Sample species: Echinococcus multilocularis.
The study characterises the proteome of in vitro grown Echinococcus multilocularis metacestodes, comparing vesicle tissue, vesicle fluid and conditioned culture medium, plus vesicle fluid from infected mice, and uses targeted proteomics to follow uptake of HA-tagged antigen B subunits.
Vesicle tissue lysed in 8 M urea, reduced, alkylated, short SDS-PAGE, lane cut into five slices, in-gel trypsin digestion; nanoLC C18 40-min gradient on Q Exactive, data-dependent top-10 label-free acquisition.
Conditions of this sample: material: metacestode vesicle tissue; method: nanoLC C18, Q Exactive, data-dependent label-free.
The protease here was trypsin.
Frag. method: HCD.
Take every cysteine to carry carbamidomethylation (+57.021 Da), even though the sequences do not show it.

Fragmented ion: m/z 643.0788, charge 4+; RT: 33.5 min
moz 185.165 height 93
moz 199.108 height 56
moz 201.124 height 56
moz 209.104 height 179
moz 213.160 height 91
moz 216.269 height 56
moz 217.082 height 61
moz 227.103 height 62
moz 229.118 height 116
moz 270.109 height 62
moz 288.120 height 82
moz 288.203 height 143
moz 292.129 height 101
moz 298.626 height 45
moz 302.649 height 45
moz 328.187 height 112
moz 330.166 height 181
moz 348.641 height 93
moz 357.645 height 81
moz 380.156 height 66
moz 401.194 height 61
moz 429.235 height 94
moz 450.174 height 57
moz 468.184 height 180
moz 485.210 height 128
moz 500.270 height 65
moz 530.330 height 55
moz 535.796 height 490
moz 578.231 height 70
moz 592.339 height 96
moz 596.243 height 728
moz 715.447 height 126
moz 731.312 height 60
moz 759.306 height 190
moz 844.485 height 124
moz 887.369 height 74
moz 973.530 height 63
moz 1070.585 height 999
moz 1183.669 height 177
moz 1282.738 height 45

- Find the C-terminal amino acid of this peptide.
  Arginine (R).

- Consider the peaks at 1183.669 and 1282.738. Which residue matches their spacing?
  The observed gap, 99.069, agrees with the residue mass of valine (V), 99.068.

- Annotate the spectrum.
  288.203 -> y2 +LR, 530.330 -> y4 +LE, 715.447 -> y6 +GK, 844.485 -> y7 +E, 973.530 -> y8 +E, 1070.585 -> y9 +P, 535.796 -> y9++, 1183.669 -> y10 +I, 592.339 -> y10++, 1282.738 -> y11 +V, 209.104 -> b2 +HA, 468.184 -> b5 +SGD, 596.243 -> b6 +Q, 298.626 -> b6++, 759.306 -> b7 +Y, 380.156 -> b7++, 887.369 -> b8 +Q, 450.174 -> b5-H2O, 578.231 -> b6-H2O, 731.312 -> a7, 185.165 -> int(LV-CO), 199.108 -> int(PE-CO), 201.124 -> int(DL-CO), 213.160 -> int(LV), 217.082 -> int(TD), 227.103 -> int(PE), 229.118 -> int(DL), 270.109 -> int(ATD-H2O), 288.120 -> int(ATD), 292.129 -> int(QY), 328.187 -> int(DLV), 330.166 -> int(TDL), 429.235 -> int(TDLV)

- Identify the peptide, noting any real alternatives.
    HASGDQYQATDLVIPEEGKLELR [0.99]

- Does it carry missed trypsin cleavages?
  Yes; the enzyme missed 1, after K19.

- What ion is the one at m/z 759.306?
  At m/z 759.306: b7, corresponding to the first 7 residues (HASGDQY), charge 1+.

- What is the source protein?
  Isocitrate dehydrogenase [NADP] (EmuJ_001068500, A0A068YDW6), residues 144 to 166 (not unique: other genes encoding it, 1).

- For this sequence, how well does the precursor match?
  From the calculated m/z, 643.0778, an error of +1.6 ppm follows.